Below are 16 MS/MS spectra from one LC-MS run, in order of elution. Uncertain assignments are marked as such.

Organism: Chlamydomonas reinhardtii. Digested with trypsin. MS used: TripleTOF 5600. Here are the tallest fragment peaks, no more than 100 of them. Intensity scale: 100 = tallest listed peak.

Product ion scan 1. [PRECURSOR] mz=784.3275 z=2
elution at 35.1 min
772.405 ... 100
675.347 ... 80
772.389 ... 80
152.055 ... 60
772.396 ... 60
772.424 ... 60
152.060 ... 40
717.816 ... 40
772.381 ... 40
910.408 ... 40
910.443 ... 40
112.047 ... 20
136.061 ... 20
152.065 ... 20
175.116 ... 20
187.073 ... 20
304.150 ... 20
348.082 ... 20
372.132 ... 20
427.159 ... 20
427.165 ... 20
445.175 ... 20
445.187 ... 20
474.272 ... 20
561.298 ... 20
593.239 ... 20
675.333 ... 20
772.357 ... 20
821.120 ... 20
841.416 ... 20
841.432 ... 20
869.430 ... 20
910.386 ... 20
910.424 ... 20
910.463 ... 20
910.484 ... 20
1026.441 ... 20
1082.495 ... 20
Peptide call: DANSGPSS[+79.9663]PGGSAVER 85%; alternatively DANS[+79.9663]GPSSPGGSAVER 5%
Too few site-determining ions to place the modification firmly.
Elemental formula: C58H95N20O29P | Monoisotopic mass: 1566.6311 Da | Precursor mass error: +5.9 ppm | Backbone bonds with an ion: 8 of 15
Annotation for the leading candidate: y7 (675.347), y8 (772.396), y15-H2O^2 (717.816), y1 (175.116), b2 (187.073), b5-H2O (427.159), b5 (445.175), y4 (474.272), y5 (561.298), y9-H3PO4 (841.416), y10 (1026.441)

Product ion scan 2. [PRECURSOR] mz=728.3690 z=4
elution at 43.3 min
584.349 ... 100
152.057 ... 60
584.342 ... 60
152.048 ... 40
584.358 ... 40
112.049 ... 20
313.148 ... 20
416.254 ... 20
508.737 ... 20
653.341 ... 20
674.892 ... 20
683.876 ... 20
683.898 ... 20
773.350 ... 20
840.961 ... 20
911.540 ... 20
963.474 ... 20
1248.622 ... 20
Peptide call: VAAHRLS[+79.9663]SGGSGADGAAPGSAAAAQKPAAAVR 25%; alternatively VAAHRLSS[+79.9663]GGSGADGAAPGSAAAAQKPAAAVR 25%; alternatively VAAHRLSSGGS[+79.9663]GADGAAPGSAAAAQKPAAAVR 10%
Too few site-determining ions to place the modification firmly.
Annotation for the leading candidate: y6 (584.349), int(APGS) (313.148), y4 (416.254), b10^2 (508.737), b17^2 (773.350), y9 (911.540), b14-H3PO4 (1248.622)

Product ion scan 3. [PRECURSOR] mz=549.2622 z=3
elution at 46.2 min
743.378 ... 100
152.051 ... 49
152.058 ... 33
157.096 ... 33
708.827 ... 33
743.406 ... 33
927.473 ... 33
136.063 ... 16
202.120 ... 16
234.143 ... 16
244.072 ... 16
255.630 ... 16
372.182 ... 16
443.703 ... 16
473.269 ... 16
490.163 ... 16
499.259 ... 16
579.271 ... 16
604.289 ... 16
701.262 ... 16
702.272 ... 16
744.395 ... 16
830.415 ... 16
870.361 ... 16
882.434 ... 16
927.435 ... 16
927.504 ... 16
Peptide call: QTPS[+79.9663]PQPSPFAGHSK 75%; alternatively QT[+79.9663]PSPQPSPFAGHSK 15%
Too few site-determining ions to place the modification firmly.
Annotation for the leading candidate: y7 (743.378), y13^2 (708.827), y9 (927.473), a2 (202.120), y2 (234.143), y5 (499.259), b6-H2O (701.262), y8 (830.415)

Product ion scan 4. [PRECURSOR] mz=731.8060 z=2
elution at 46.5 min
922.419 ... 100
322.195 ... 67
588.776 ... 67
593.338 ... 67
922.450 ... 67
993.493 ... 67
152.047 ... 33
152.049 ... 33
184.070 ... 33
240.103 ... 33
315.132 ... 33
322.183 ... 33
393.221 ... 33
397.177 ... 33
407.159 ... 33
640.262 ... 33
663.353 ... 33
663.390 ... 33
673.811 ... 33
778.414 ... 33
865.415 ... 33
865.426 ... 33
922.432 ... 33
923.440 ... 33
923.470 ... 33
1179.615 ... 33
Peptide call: STS[+79.9663]GGAGSDAGAAAFR 55%; alternatively S[+79.9663]TSGGAGSDAGAAAFR 25%; alternatively ST[+79.9663]SGGAGSDAGAAAFR 15%
Too few site-determining ions to place the modification firmly.
Annotation for the leading candidate: y14-H3PO4^2 (588.776), b4-H3PO4 (315.132), y2 (322.183), y3 (393.221), y7 (663.353), y9 (865.415), y10 (922.432), y10 M+1 (923.440)

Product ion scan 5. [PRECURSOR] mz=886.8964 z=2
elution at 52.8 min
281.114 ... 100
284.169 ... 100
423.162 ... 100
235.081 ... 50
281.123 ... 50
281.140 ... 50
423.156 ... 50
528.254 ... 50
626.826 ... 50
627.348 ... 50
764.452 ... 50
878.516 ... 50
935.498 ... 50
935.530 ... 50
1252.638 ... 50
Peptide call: [-17.0265]-QGS[+79.9663]ANPGYGGGGPVNLHK 60%
Annotation: y2 (284.169), b5-H3PO4 (423.162), y13^2 (626.826), y7 (764.452), y10 (935.498), y13 (1252.638)

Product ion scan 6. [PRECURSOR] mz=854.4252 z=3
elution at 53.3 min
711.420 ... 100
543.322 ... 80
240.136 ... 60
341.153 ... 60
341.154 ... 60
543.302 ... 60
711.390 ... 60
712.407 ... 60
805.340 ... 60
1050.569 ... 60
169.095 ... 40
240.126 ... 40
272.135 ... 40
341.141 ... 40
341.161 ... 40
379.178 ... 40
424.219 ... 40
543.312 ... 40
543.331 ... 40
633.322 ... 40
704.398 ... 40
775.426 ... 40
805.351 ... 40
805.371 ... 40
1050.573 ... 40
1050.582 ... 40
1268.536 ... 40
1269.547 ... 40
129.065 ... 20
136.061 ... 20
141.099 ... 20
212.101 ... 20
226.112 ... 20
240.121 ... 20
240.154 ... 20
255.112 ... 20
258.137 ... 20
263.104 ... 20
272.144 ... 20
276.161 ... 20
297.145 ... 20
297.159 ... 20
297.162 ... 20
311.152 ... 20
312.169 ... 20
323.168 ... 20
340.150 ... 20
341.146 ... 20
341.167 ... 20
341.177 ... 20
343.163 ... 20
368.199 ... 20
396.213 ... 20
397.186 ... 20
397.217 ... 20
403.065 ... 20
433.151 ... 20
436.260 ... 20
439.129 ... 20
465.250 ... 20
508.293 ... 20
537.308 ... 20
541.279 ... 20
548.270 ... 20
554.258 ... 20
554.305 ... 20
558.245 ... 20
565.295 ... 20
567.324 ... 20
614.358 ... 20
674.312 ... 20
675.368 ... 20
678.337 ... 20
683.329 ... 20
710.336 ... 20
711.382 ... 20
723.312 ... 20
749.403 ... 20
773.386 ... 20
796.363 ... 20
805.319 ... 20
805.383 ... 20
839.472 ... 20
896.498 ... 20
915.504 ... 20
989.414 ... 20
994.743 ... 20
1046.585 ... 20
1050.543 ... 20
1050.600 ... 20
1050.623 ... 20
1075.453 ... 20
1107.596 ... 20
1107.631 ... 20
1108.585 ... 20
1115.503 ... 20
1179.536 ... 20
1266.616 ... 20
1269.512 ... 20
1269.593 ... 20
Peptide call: APAPGAPAAAAS[+79.9663]PSVSAGPGGGAPAPAVEK 65%; alternatively APAPGAPAAAASPS[+79.9663]VSAGPGGGAPAPAVEK 10%; alternatively APAPGAPAAAASPSVS[+79.9663]AGPGGGAPAPAVEK 10%
Too few site-determining ions to place the modification firmly.
Annotation for the leading candidate: b3 (240.136), y7 (711.390), y12 (1050.569), b2 (169.095), y5 (543.312), y15^2 (633.322), b10 (775.426), y2 (276.161), b6 (465.250), y13^2 (554.305), y6 (614.358), y9 (839.472), y10 (896.498), y13 (1107.596), b14-H2O (1179.536)

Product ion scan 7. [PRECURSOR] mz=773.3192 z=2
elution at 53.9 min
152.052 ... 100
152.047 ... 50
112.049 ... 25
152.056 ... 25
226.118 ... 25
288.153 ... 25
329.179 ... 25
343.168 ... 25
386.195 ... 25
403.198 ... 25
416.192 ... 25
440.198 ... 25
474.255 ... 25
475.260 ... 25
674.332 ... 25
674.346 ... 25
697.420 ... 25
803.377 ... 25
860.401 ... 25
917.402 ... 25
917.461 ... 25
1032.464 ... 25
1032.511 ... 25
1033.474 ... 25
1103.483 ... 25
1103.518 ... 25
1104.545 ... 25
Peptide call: AGS[+79.9663]FADGGEAEAPMR 99%
Elemental formula: C60H93N18O26PS | Monoisotopic mass: 1544.5967 Da | Precursor mass error: +17.6 ppm | Backbone bonds with an ion: 7 of 14 | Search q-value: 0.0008
Annotation: y2-H2O (288.153), y3-NH3 (386.195), b5-H3PO4 (416.192), y4 (474.255), y6 (674.332), y7 (803.377), y8 (860.401), y9 (917.402), y10 (1032.464), y10 M+1 (1033.474), y11 (1103.483)

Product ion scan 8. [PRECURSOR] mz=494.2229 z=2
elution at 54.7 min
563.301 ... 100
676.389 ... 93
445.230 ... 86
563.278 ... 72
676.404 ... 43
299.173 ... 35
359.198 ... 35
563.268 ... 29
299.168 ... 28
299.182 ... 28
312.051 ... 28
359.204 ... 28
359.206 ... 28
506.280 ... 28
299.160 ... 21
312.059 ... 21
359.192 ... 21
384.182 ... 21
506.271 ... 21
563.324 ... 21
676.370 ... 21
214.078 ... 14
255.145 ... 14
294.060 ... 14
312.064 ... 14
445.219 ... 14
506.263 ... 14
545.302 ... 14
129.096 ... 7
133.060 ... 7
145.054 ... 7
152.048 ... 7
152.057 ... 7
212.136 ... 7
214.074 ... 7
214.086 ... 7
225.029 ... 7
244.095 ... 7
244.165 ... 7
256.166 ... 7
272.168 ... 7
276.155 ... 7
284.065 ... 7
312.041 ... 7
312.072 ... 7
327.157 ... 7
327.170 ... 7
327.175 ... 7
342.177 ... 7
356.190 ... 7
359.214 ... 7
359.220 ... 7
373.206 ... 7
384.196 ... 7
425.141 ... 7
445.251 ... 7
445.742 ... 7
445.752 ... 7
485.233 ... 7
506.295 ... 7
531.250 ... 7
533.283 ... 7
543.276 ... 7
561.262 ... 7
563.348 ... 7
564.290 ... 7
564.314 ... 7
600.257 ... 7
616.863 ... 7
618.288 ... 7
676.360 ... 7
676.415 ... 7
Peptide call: SGS[+79.9663]LGFSPR 60%; alternatively S[+79.9663]GSLGFSPR 40%
Too few site-determining ions to place the modification firmly.
Annotation for the leading candidate: y5 (563.301), prec-H3PO4^2 (445.230), y3 (359.204), b3 (312.059), b5-H3PO4 (384.182), y4 (506.271), y6 (676.370), y2-NH3 (255.145), b3-H3PO4 (214.086), y2 (272.168), a3 (284.065), b4-H3PO4 (327.170), y3-NH3 (342.177), y7-H3PO4^2 (373.206), b4 (425.141), b6-H3PO4 (531.250), b7-H3PO4 (618.288)

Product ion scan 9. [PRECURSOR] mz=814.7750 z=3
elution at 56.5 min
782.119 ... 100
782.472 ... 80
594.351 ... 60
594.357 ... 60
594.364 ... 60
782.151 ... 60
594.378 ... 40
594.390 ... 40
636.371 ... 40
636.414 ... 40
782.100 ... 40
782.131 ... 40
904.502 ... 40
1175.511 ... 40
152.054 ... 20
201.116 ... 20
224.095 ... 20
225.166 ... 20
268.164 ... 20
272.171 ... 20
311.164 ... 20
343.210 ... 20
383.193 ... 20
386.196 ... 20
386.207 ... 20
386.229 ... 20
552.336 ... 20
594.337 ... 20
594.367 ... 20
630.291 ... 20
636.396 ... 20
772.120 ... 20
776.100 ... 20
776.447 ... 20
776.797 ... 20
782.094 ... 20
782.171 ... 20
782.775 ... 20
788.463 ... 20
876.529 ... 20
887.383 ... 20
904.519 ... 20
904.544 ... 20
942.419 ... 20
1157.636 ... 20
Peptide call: RIPGPPASGAPSS[+79.9663]PGLAGRPPVAPR 75%; alternatively RIPGPPASGAPS[+79.9663]SPGLAGRPPVAPR 15%
Too few site-determining ions to place the modification firmly.
Annotation for the leading candidate: y12^2 (594.357), y6 (636.371), prec-H3PO4^3 (782.100), b10 (904.502), y2 (272.171), y3 (343.210), b8 (776.447)

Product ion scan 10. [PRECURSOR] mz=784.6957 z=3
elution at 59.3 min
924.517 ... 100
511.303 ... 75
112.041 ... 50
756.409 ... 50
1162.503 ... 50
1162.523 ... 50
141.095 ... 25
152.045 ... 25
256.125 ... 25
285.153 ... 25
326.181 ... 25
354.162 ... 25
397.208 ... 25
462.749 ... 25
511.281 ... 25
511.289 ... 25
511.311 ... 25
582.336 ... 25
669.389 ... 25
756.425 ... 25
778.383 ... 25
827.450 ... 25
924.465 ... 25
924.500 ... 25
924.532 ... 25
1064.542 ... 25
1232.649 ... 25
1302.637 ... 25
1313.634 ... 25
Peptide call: [-17.0265]-QELES[+79.9663]LRSSS[+79.9663]PAPASSAPAPAR 25%; alternatively [-17.0265]-QELESLRS[+79.9663]SS[+79.9663]PAPASSAPAPAR 20%; alternatively [-17.0265]-QELESLRSS[+79.9663]S[+79.9663]PAPASSAPAPAR 15%; alternatively [-17.0265]-QELES[+79.9663]LRS[+79.9663]SSPAPASSAPAPAR 10%
Too few site-determining ions to place the modification firmly.
Annotation for the leading candidate: y5 (511.303), b1 (112.041), y8 (756.409), b10-H3PO4 (1162.503), y3-NH3 (326.181), b3 (354.162), y10^2 (462.749), y6 (582.336), y9 (827.450), y10 (924.500)

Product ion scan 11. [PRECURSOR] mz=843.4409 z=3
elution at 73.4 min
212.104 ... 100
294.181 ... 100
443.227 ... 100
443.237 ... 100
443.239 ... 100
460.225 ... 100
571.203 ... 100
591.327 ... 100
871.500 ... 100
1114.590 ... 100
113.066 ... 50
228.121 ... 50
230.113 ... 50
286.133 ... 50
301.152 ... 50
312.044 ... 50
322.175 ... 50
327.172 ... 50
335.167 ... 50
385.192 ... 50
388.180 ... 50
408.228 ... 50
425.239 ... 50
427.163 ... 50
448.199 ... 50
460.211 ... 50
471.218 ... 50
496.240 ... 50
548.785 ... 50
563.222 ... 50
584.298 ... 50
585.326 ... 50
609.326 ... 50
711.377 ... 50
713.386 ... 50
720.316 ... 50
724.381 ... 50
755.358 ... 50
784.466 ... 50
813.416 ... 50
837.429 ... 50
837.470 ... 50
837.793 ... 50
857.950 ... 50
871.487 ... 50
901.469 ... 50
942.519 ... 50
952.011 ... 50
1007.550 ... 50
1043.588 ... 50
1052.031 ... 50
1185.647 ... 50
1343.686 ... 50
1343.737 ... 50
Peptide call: QPISSLTSAASAAASAATASAAAKPNGR 90%
Elemental formula: C104H178N34O39 | Monoisotopic mass: 2527.2990 Da | Precursor mass error: +0.7 ppm | Backbone bonds with an ion: 11 of 27 | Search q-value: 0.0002
Annotation: y4 (443.237), b12 (1114.590), int(AASA) (301.152), b3-NH3 (322.175), b4-H2O (408.228), b5-NH3 (496.240), b6-NH3 (609.326), y19-H2O^2 (813.416), prec-H2O^3 (837.429), y20^2 (857.950), y9 (871.487), y21^2 (901.469), y10 (942.519), y22^2 (952.011), y11 (1043.588), y24^2 (1052.031), y13 (1185.647), b15 (1343.686), y15 (1343.737)

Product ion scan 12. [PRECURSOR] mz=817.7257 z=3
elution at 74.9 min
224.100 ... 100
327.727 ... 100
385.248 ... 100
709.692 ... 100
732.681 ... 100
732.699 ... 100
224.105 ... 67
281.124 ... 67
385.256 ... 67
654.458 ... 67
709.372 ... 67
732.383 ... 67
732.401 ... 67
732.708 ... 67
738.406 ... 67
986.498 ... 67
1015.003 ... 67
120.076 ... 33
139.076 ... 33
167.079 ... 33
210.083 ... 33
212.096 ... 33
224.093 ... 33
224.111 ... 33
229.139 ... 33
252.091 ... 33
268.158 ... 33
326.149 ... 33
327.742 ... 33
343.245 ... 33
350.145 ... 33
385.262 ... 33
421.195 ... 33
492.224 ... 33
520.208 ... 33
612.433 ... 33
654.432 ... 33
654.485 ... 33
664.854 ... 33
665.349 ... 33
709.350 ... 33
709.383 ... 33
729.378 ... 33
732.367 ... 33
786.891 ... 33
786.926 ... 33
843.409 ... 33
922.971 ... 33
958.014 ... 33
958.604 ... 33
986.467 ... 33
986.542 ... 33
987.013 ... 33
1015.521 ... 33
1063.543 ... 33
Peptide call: ASS[+79.9663]PGGASALDEFGEEPDIRPLR 60%; alternatively AS[+79.9663]SPGGASALDEFGEEPDIRPLR 25%
Too few site-determining ions to place the modification firmly.
Annotation for the leading candidate: y5^2 (327.727), y3 (385.256), y18^2 (986.498), y19^2 (1015.003), y5 (654.432), y11^2 (664.854), y12^2 (729.378), y13^2 (786.891), y20^2 (1063.543)

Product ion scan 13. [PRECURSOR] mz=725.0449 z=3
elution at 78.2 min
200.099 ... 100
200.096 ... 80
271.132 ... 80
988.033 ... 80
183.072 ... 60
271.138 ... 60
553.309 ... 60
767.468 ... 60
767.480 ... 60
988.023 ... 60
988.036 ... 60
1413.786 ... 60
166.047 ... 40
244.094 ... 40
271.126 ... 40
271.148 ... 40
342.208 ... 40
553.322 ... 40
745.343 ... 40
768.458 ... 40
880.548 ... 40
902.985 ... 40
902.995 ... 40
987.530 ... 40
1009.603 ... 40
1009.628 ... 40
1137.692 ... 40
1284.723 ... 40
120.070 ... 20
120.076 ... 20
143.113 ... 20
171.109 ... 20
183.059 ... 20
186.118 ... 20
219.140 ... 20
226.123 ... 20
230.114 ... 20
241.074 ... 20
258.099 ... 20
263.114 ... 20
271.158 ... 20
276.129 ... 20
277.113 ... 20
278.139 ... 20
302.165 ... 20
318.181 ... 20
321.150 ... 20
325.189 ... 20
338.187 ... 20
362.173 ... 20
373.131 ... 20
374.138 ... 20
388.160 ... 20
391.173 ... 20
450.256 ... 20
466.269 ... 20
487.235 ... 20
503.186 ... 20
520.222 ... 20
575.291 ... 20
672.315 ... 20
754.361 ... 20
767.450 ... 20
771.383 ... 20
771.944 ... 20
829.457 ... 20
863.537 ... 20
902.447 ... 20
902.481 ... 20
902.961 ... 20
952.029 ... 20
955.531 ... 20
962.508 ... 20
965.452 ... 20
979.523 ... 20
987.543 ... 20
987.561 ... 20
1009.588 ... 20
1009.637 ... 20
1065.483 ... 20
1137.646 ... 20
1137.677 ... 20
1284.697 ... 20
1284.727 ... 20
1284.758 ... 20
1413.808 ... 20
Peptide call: AQAVFDQEFQEITLSKYR 90%
Elemental formula: C98H149N25O31 | Monoisotopic mass: 2172.0851 Da | Precursor mass error: +12.8 ppm | Backbone bonds with an ion: 9 of 17 | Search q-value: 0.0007
Annotation: b2 (200.099), b3 (271.138), y4 (553.309), y2-NH3 (321.150), y5-NH3^2 (325.189), y2 (338.187), y3 (466.269), y6 (767.450), y14^2 (902.447), y9 (1137.646), y10 (1284.697)

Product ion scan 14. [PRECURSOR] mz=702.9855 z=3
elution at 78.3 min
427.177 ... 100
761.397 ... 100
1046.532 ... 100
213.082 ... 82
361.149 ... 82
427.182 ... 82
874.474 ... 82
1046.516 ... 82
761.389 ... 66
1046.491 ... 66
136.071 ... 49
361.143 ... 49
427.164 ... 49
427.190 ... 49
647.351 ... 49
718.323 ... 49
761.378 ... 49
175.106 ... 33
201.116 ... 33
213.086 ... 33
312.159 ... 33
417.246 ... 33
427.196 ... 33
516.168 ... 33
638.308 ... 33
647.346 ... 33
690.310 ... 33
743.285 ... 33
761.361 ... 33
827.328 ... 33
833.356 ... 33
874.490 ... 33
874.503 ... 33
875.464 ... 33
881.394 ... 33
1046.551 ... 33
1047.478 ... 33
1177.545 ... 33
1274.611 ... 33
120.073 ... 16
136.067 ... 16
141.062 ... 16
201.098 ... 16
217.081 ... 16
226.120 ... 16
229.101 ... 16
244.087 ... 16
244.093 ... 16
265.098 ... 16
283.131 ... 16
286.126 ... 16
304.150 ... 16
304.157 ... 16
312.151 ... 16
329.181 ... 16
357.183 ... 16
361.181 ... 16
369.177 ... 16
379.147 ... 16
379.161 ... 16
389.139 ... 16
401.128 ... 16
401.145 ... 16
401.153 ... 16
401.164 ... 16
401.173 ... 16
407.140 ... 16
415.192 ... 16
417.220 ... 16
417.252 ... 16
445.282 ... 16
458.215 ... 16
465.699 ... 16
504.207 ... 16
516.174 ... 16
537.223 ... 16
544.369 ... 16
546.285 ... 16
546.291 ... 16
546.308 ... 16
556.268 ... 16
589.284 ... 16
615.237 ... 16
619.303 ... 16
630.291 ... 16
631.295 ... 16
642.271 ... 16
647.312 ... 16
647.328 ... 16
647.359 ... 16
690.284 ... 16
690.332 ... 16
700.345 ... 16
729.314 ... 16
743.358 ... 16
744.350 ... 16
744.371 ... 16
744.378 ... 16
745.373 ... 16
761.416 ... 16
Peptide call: EGGYPDVDPMGDLNTELER 99%
Elemental formula: C88H135N23O35S | Monoisotopic mass: 2105.9212 Da | Precursor mass error: +6.4 ppm | Backbone bonds with an ion: 11 of 18 | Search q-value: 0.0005
Annotation: y7 (874.474), y9 (1046.516), y6 (761.378), y3 (417.246), y10 (1177.545), y11 (1274.611), b3 (244.093), y2 (304.157), b4-H2O (389.139), b5 (504.207), y4 (546.291), y10^2 (589.284), y5 (647.328), y6-H2O (743.358), y6-NH3 (744.350)

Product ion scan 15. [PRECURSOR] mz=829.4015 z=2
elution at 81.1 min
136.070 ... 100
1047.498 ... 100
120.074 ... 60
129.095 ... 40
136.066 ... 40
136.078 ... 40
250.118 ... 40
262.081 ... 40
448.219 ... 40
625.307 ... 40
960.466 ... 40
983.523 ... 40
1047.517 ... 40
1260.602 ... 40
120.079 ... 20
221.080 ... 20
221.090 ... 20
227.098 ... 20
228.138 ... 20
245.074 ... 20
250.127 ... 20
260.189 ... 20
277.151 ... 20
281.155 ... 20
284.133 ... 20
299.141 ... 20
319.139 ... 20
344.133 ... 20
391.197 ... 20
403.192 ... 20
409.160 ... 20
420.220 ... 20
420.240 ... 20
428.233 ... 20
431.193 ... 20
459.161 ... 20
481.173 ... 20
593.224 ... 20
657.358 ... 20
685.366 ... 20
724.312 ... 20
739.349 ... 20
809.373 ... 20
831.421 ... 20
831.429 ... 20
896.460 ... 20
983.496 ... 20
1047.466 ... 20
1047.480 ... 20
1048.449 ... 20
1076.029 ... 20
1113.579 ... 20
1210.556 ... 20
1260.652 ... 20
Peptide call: YGLNYSEFM[+15.9949]NYLK 90%
Elemental formula: C77H108N16O23S | Monoisotopic mass: 1656.7494 Da | Precursor mass error: +23.5 ppm | Backbone bonds with an ion: 5 of 12 | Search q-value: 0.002
Annotation: imm. Y (136.078), b4 (448.219), y7 (960.466), y10-CH4SO (1260.602), imm. F (120.079), b2 (221.090), b4-NH3 (431.193), y12-NH3^2 (739.349), y6 (831.421), y7-CH4SO (896.460), y8 (1047.480), y9 (1210.556)

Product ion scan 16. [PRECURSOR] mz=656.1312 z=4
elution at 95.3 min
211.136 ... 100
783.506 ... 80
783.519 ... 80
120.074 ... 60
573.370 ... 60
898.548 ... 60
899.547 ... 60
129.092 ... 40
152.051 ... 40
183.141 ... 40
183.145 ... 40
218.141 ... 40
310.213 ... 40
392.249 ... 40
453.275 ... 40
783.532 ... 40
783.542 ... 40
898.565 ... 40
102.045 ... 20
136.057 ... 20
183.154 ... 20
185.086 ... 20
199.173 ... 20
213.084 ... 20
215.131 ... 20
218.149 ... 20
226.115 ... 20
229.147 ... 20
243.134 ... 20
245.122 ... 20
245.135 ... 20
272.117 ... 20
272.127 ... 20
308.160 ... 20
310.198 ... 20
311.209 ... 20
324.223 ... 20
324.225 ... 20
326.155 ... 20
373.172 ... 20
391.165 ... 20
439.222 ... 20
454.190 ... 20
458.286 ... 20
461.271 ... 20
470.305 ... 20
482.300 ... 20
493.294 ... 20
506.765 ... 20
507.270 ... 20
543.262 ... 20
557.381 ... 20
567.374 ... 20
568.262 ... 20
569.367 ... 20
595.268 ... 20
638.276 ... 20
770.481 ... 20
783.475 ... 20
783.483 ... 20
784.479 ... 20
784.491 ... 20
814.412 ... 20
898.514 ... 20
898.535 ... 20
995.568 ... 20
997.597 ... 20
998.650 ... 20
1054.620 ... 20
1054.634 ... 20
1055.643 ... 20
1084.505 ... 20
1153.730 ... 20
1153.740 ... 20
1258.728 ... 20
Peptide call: IIKDVAENEVFPLVGVDPLIEIAK 90%
Elemental formula: C122H201N27O36 | Monoisotopic mass: 2620.4728 Da | Precursor mass error: +8.7 ppm | Backbone bonds with an ion: 9 of 23 | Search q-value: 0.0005
Annotation: y7 (783.506), y5 (573.370), y7^2 (392.249), b4-NH3 (453.275), y2 (218.149), b4 (470.305), b9^2 (506.765), b9^2 M+1 (507.270), b5 (569.367), y8 (898.514), y9 (997.597), y10 (1054.620)